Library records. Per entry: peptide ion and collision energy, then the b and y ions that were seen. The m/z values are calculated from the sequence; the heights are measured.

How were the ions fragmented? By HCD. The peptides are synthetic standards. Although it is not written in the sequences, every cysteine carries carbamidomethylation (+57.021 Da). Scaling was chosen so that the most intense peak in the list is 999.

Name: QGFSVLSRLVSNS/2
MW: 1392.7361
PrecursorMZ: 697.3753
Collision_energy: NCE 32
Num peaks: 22
106.05 20 y1
186.09 262 b2
220.09 138 y2
307.12 142 y3
333.16 352 b3
406.19 25 y4
420.19 43 b4
438.24 49 b8++
494.78 50 b9++
519.26 22 b5
544.32 9 b10++
644.85 43 b12++
675.38 127 y6
762.41 556 y7
875.49 999 y8
974.56 314 y9
988.56 92 b9
1061.59 606 y10
1087.63 197 b10
1174.66 58 b11
1208.66 216 y11
1265.68 113 y12

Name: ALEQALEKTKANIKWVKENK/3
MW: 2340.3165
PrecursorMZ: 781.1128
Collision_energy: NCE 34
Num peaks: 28
147.11 242 y1
185.13 999 b2
261.16 508 y2
314.17 325 b3
390.20 282 y3
442.23 212 b4
466.27 66 y7++
513.27 266 b5
518.29 457 y4
615.35 75 y10++
617.36 264 y5
626.35 45 b6
679.40 56 y11++
729.92 150 y12++
769.95 61 b14++
793.97 230 y13++
803.44 600 y6
858.49 200 y14++
915.04 269 y15++
931.54 370 y7
950.55 377 y16++
984.54 68 b9
1014.58 118 y17++
1044.62 86 y8
1079.10 200 y18++
1158.66 89 y9
1229.70 143 y10
1458.84 84 y12

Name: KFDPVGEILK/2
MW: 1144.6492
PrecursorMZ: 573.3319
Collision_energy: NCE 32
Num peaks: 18
147.11 255 y1
260.20 170 y2
276.17 114 b2
373.28 94 y3
378.24 38 y7++
387.20 8 b7++
391.20 423 b3
502.32 20 y4
559.34 138 y5
587.32 39 b5
644.34 14 b6
658.41 33 y6
755.47 999 y7
773.38 186 b7
870.49 485 y8
886.47 225 b8
999.55 118 b9
1017.56 450 y9

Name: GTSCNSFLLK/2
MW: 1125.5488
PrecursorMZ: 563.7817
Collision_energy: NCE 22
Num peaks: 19
147.11 304 y1
159.08 251 b2
246.11 7 b3
260.20 215 y2
373.28 90 y3
406.14 36 b4
441.23 70 y7++
484.75 999 y8++
520.18 18 b5
520.35 59 y4
535.27 129 y9++
607.21 14 b6
607.38 110 y5
721.42 231 y6
754.28 17 b7
867.37 41 b8
881.45 222 y7
968.49 451 y8
980.45 98 b9

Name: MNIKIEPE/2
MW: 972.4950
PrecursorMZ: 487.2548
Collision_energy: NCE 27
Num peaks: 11
148.06 581 y1
245.11 704 y2
246.09 237 b2
359.17 103 b3
487.24 999 y4
600.35 103 b5
615.33 178 y5
728.42 286 y6
729.40 454 b6
826.45 79 b7
842.46 265 y7

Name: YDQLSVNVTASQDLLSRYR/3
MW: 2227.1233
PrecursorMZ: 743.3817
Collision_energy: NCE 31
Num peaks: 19
175.12 175 y1
279.10 82 b2
338.18 54 y2
404.25 21 y6++
407.16 164 b3
520.24 45 b4
569.30 32 y9++
581.32 26 y4
604.82 33 y10++
655.35 129 y11++
704.88 69 y12++
761.90 382 y13++
807.48 55 y6
811.44 232 y14++
854.95 999 y15++
911.49 488 y16++
975.52 182 y17++
1020.50 20 b9
1033.04 150 y18++

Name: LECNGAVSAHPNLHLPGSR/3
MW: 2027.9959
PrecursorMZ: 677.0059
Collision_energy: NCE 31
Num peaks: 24
175.12 174 y1
243.13 549 b2
403.16 124 b3
416.23 807 y4
495.78 391 y9++
529.31 233 y5
564.31 323 y10++
599.83 167 y11++
643.34 814 y12++
666.37 239 y6
692.88 691 y13++
728.39 316 y14++
744.33 45 b7
756.91 802 y15++
779.45 47 y7
813.93 560 y16++
893.50 46 y8
893.94 952 y17++
958.46 204 y18++
990.55 999 y9
1039.46 37 b10
1127.61 148 y10
1198.64 47 y11
1285.68 102 y12

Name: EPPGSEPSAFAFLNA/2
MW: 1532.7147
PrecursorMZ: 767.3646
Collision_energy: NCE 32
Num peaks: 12
204.10 700 y2
227.10 47 b2
317.18 167 y3
468.21 390 b5
597.25 124 b6
781.34 38 b8
852.37 722 b9
999.44 365 b10
1070.48 999 b11
1217.55 443 b12
1307.63 27 y13
1330.63 82 b13

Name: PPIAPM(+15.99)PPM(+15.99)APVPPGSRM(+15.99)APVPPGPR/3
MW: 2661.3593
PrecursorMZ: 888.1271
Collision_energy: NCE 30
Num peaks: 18
175.12 41 y1
195.11 97 b2
272.17 18 y2
308.20 318 b3
379.23 999 b4
476.29 22 b5
523.30 26 y5
619.33 21 y12++
623.32 155 b6
716.38 140 y14++
814.44 110 y16++
849.96 72 y17++
936.96 92 b18++
972.00 39 y19++
972.48 67 b19++
1020.53 321 y20++
1035.50 31 b10
1142.57 282 y22++

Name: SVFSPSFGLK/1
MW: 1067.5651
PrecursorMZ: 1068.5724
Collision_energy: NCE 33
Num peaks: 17
147.11 50 y1
187.11 89 b2
260.20 38 y2
317.22 178 y3
334.18 111 b3
421.21 100 b4
464.29 294 y4
518.26 26 b5
551.32 76 y5
605.29 44 b6
648.37 999 y6
735.40 310 y7
752.36 18 b7
809.38 37 b8
882.47 199 y8
922.47 24 b9
981.54 12 y9